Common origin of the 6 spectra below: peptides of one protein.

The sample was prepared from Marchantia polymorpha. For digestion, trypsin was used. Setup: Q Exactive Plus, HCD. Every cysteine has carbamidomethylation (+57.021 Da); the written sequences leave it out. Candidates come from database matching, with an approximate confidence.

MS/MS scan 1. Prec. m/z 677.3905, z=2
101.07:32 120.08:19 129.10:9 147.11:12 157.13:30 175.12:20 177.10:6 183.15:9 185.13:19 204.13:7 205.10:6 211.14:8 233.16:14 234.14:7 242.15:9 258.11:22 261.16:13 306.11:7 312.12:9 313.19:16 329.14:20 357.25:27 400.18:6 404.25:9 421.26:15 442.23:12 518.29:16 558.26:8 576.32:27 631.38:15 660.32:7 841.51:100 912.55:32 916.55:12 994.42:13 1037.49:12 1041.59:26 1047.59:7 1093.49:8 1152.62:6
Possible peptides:
#1 ALQEAPIINGLSK: 99%
Labelled peaks: 147.11: y1, 234.14: y2, 404.25: y4, 518.29: y5, 631.38: y6, 841.51: y8, 421.26: y8²⁺, 912.55: y9, 1041.59: y10, 185.13: b2, 313.19: b3, 442.23: b4, 129.10: y1-H2O, 1152.62: y11-NH3, 576.32: y11-H2O²⁺, 157.13: a2, 183.15: int. PI-CO, 211.14: int. PI, 242.15: int. LQ, 258.11: int. QE, 329.14: int. QEA, 101.07: immonium Q

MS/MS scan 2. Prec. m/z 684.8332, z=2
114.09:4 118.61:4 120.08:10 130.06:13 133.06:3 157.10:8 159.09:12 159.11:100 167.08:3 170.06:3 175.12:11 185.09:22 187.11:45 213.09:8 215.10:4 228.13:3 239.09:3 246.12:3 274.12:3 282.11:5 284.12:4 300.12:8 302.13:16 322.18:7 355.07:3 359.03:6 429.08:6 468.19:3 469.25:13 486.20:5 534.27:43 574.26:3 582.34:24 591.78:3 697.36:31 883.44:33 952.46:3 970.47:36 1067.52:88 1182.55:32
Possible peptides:
#1 SVDPSWDLFFR: 99%
Labelled peaks: 175.12: y1, 322.18: y2, 469.25: y3, 582.34: y4, 697.36: y5, 883.44: y6, 970.47: y7, 1067.52: y8, 534.27: y8²⁺, 1182.55: y9, 591.78: y9²⁺, 187.11: b2, 302.13: b3, 952.46: y7-H2O, 284.12: b3-H2O, 159.11: a2, 157.10: int. PS-CO, 167.08: int. PS-H2O, 185.09: int. PS, 213.09: int. DP, 215.10: int. VD, 246.12: int. SW-CO, 274.12: int. SW, 282.11: int. DPS-H2O, 300.12: int. DPS, 486.20: int. DPSW, 120.08: immonium F, 159.09: immonium W

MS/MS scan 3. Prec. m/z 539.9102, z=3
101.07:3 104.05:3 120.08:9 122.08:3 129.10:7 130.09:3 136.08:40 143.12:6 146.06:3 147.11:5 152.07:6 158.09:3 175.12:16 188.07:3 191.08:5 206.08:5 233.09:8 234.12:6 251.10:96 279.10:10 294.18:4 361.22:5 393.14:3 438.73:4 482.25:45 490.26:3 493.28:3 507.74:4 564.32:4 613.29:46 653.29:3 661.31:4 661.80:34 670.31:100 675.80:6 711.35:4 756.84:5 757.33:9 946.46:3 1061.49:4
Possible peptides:
#1 DYNFDSTREESVR: 99%
Labelled peaks: 175.12: y1, 361.22: y3, 490.26: y4, 438.73: y7²⁺, 482.25: y8²⁺, 613.29: y10²⁺, 670.31: y11²⁺, 279.10: b2, 393.14: b3, 158.09: y1-NH3, 946.46: y8-NH3, 1061.49: y9-NH3, 661.31: y11-H2O²⁺, 661.80: y11-NH3²⁺, 251.10: a2, 120.08: immonium F, 136.08: immonium Y

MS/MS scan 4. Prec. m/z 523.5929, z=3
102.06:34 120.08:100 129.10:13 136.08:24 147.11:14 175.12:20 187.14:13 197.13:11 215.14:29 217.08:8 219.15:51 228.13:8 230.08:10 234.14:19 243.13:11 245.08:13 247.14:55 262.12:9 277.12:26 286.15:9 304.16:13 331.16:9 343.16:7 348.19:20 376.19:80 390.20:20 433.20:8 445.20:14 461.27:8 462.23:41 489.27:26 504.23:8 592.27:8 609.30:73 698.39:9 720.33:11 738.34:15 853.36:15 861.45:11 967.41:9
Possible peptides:
#1 VFEILNDEFNNSK: 99%
Labelled peaks: 147.11: y1, 234.14: y2, 348.19: y3, 462.23: y4, 609.30: y5, 738.34: y6, 853.36: y7, 967.41: y8, 247.14: b2, 376.19: b3, 489.27: b4, 129.10: y1-H2O, 331.16: y3-NH3, 445.20: y4-NH3, 592.27: y5-NH3, 720.33: y6-H2O, 698.39: b6-H2O, 219.15: a2, 461.27: a4, 215.14: int. EI-CO, 217.08: int. DE-CO, 228.13: int. LN, 230.08: int. ND, 243.13: int. EI, 245.08: int. DE, 262.12: int. FN, 277.12: int. FE, 343.16: int. LND, 390.20: int. FEI, 102.06: immonium E, 120.08: immonium F

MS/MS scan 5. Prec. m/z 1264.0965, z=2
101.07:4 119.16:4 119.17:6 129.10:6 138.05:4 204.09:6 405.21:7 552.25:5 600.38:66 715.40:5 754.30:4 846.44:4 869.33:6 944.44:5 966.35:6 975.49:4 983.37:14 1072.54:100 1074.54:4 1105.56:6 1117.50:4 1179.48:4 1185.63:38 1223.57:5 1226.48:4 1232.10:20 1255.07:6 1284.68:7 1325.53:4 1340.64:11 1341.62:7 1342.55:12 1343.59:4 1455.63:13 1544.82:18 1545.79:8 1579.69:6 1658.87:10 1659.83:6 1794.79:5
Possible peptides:
#1 YLQM[+15.9949]SDDNPYVIPEMDPSLRK: 99%
Labelled peaks: 600.38: y5, 715.40: y6, 846.44: y7, 975.49: y8, 1072.54: y9, 1185.63: y10, 1284.68: y11, 1544.82: y13, 1658.87: y14, 405.21: b3, 552.25: b4, 754.30: b6, 869.33: b7, 983.37: b8, 1342.55: b11, 1455.63: b12, 129.10: y1-H2O, 1117.50: y19-NH3²⁺, 966.35: b8-NH3, 1179.48: b10-CH4SO, 1226.48: b10-NH3, 1325.53: b11-NH3, 1794.79: b15-H2O, 1255.07: prec-H2O²⁺, 101.07: immonium Q

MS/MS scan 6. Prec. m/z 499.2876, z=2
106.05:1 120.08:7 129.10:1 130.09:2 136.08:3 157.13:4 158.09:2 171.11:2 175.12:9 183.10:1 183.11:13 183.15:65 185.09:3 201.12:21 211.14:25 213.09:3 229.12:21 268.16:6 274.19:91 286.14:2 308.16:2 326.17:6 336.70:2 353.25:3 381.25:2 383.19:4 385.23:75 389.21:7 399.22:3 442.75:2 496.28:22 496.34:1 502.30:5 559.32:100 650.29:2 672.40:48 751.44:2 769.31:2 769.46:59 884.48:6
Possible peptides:
#1 LDPLGLDVR: 99%
Labelled peaks: 175.12: y1, 274.19: y2, 389.21: y3, 502.30: y4, 559.32: y5, 672.40: y6, 336.70: y6²⁺, 769.46: y7, 385.23: y7²⁺, 884.48: y8, 442.75: y8²⁺, 229.12: b2, 326.17: b3, 496.28: b5, 158.09: y1-NH3, 751.44: y7-H2O, 308.16: b3-H2O, 201.12: a2, 171.11: int. LG, 183.15: int. PL-CO, 185.09: int. DP-CO, 211.14: int. PL, 213.09: int. DP, 268.16: int. PLG, 286.14: int. GLD, 381.25: int. PLGL, 383.19: int. DPLG, 399.22: int. LGLD

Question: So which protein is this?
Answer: 2-oxoglutarate dehydrogenase, mitochondrial (AXG93_4188s1010, A0A176WDE6).

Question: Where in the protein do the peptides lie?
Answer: SVDPSWDLFFR (107-117), LDPLGLDVR (157-165), VFEILNDEFNNSK (570-582), YLQMSDDNPYVIPEMDPSLRK (803-823), DYNFDSTREESVR (900-912), ALQEAPIINGLSK (1030-1042).

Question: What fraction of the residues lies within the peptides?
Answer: 80 of 1049 amino acid residues (8%).